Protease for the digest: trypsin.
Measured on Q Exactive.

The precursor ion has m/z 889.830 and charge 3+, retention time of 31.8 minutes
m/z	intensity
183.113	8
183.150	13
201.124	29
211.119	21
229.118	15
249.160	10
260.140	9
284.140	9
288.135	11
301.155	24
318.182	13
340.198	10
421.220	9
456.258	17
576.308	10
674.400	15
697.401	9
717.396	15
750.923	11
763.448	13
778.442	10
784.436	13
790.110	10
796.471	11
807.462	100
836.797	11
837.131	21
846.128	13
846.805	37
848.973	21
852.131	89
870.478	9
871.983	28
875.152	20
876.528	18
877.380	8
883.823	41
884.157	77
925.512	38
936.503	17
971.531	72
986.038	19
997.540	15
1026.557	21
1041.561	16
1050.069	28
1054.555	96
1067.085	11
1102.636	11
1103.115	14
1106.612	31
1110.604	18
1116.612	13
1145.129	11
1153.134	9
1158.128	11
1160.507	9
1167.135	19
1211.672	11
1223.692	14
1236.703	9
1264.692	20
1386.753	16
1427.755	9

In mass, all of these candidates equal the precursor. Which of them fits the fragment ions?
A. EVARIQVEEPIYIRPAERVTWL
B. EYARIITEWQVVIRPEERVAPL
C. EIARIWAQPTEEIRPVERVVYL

A: EVARIQVEEPIYIRPAERVTWL. Series b and y, matched ions: 20 for A, 0 for B and 1 for C.

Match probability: 0.99
Interpreted peaks: {"a2": 201.12, "b2": 229.12, "int TW-CO": 260.14, "int TW": 288.14, "y2": 318.18, "b6-H2O^2": 340.20, "b4": 456.26, "b10^2": 576.31, "y5": 674.40, "b6": 697.40, "y19^3": 790.11, "b7": 796.47, "y13^2": 807.46, "b14^2": 848.97, "y14^2": 871.98, "precursor-H2O^3": 883.82, "precursor-NH3^3": 884.16, "b8": 925.51, "y15^2": 936.50, "y8": 971.53, "y16^2": 986.04, "b17^2": 997.54, "a9": 1026.56, "y17-NH3^2": 1041.56, "y17^2": 1050.07, "b9": 1054.56, "b18-NH3^2": 1067.09, "y18^2": 1106.61, "y9-NH3": 1110.60, "b19-NH3^2": 1116.61, "b20-NH3^2": 1167.14, "y20-NH3^2": 1211.67, "y10-NH3": 1223.69, "a11": 1236.70, "b11": 1264.69, "y11-NH3": 1386.75, "b12": 1427.76}